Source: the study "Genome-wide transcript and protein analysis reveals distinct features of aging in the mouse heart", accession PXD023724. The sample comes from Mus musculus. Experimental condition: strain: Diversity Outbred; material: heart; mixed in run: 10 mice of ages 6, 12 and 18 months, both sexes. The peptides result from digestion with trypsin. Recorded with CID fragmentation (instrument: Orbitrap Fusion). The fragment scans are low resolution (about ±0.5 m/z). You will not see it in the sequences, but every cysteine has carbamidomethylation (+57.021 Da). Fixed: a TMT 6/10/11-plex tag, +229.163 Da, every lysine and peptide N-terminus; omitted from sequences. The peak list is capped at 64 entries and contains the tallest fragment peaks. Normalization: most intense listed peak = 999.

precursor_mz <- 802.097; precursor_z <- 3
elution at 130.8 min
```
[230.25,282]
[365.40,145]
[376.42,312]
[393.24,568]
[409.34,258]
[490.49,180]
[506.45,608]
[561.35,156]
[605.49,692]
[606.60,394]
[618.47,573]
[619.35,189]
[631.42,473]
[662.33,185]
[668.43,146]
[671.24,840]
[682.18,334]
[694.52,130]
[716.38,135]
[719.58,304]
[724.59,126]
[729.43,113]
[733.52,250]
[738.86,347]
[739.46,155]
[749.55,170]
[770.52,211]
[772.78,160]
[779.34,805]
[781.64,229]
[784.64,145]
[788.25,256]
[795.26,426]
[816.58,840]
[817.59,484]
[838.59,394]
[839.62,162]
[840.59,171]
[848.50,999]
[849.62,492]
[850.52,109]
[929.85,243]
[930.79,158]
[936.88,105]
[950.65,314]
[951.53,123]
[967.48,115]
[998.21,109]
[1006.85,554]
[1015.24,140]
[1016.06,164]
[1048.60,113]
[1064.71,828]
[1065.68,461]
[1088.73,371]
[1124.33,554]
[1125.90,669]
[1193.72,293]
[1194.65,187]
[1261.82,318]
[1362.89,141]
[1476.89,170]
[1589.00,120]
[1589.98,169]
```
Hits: none found